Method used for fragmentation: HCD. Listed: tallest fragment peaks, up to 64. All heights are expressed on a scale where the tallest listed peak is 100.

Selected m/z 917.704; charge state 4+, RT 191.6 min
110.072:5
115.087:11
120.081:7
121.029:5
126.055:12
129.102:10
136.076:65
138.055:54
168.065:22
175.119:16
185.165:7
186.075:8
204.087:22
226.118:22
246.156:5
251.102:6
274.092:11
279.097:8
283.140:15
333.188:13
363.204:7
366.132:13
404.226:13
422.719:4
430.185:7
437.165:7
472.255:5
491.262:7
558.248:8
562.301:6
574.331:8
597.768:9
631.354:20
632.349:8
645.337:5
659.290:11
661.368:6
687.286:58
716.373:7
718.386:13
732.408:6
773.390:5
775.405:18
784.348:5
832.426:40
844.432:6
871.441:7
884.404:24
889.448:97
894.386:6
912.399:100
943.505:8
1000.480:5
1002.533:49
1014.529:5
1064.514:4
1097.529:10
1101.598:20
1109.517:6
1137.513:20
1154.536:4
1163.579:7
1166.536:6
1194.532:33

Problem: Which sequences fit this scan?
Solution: [Acetyl]-AC[Carbamidomethyl]RQEPQPQGPPPAAGAVASYDYLVIGGGSGGLASAR (99%)

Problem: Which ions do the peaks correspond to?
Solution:
  136.076 Y immonium
  175.119 y1
  226.118 int PQ
  246.156 y2
  251.102 int SY
  279.097 int YD
  283.140 int PQG
  333.188 y3
  363.204 int PPPA
  366.132 int SYD
  404.226 y4
  430.185 b3
  437.165 int ASYD
  491.262 int PPPAAG
  558.248 b4
  574.331 y6
  597.768 b10++
  631.354 y7
  659.290 a5
  687.286 b5
  718.386 y8
  775.405 y9
  784.348 b6
  832.426 y10
  871.441 y11-H2O
  884.404 a7
  889.448 y11
  894.386 b7-H2O
  912.399 b7
  1002.533 y12
  1101.598 y13
  1109.517 a9
  1137.513 b9
  1166.536 a10
  1194.532 b10

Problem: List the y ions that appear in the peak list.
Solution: y1, y2, y3, y4, y6, y7, y8, y9, y10, y11, y12 and y13.